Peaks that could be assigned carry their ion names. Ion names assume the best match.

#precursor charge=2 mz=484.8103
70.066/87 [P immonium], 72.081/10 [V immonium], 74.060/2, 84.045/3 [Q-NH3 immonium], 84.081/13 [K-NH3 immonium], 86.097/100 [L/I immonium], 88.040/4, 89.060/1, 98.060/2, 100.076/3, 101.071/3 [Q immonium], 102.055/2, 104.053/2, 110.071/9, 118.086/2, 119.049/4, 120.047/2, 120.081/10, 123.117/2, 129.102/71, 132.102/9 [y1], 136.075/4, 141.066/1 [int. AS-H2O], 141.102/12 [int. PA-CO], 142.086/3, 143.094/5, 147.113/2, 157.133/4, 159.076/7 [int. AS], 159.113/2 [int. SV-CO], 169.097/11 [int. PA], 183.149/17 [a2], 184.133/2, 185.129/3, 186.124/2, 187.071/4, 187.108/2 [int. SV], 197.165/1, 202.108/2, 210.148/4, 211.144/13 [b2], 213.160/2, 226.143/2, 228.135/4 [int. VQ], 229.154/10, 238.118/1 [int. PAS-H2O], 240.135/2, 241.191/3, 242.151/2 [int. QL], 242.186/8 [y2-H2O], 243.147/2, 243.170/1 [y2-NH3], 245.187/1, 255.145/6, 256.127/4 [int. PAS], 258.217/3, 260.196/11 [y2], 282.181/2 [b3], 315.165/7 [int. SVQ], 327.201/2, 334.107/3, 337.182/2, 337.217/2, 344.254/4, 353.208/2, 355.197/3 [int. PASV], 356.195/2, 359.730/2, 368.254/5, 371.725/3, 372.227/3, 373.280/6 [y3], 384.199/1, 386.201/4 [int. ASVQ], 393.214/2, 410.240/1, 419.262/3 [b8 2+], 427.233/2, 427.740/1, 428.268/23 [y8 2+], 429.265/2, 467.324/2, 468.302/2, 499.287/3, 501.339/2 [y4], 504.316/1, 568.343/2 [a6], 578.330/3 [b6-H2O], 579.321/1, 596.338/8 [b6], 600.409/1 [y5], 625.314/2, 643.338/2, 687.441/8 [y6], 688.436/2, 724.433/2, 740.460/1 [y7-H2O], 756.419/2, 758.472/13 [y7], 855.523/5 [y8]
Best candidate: LPASVQLKI
Probability: 99%
Competing matches: none
PTMs: none; Chemical formula: C45H81N11O12; Calculated monoisotopic mass: 967.6066 Da; Mass error: -0.6 ppm; Bonds covered: 8 of 8; Stretches of unproven order: none

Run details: Taxon: Homo sapiens. Immunopeptidomes of renal cell carcinoma tumours from 13 patients were profiled to find tumour-specific HLA class I ligands and neoantigens. Patient exome sequencing gave personalised protein databases. Peptides were identified by database search and de novo sequencing, and each tumour's peptides were fractionated and run as a fraction series. Sample details: material: kidney tumour tissue; clinical group: renal cell carcinoma; extract: HLA class I immunopeptides (W6/32 immunoprecipitation); fraction: 5. The peptides under study were measured in the absence of a protease digestion step. Recorded on Q Exactive HF.